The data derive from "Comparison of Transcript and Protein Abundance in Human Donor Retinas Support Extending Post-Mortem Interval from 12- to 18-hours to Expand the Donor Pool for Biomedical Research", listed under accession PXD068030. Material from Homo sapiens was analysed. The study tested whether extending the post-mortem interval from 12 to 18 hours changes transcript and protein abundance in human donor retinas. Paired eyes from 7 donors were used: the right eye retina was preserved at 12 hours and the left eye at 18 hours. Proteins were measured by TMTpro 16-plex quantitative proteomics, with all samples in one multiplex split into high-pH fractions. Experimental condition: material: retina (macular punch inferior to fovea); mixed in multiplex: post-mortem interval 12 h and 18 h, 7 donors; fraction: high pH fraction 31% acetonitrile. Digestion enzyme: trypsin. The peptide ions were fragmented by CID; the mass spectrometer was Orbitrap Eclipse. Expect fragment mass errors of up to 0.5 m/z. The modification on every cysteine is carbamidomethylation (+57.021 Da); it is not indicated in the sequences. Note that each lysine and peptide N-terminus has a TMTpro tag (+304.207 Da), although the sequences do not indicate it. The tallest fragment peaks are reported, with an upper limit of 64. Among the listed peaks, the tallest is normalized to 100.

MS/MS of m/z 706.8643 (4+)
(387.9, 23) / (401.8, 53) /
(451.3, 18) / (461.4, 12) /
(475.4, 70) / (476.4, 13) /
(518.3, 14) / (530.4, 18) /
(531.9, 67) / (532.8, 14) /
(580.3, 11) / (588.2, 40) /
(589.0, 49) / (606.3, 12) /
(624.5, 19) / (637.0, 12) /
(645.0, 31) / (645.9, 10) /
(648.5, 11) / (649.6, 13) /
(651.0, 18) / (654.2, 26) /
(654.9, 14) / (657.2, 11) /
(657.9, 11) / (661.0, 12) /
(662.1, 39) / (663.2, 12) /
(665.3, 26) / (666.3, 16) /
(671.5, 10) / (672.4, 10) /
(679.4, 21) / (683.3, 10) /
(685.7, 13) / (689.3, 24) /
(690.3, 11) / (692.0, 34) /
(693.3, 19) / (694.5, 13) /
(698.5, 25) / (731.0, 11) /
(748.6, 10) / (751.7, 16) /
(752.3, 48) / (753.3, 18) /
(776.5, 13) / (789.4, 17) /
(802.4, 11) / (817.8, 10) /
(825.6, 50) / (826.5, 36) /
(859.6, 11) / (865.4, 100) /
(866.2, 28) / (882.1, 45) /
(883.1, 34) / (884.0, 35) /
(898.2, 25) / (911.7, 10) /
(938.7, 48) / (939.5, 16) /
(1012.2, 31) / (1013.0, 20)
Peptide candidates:
1. VNFHFILFN(deam)NVDGHLYELDGR	60%
2. VNFHFILFNN(deam)VDGHLYELDGR	35%
From protein: Ubiquitin carboxyl-terminal hydrolase isozyme L1 (UCHL1, P09936) | Neutral mass: 2823.428 Da
What each peak is (best match): b_4²⁺ = 401.8; b_5²⁺ = 475.4; b_2 = 518.3; b_6²⁺ = 531.9; b_8²⁺ = 662.1; b_3 = 665.3; b_15³⁺ = 692.0; y_6 = 752.3; y_6 13C = 753.3; b_10²⁺ = 776.5; b_4 = 802.4; y_14²⁺ = 825.6; y_7 = 865.4; y_15²⁺ = 882.1; y_16²⁺ = 938.7; y_17²⁺ = 1012.2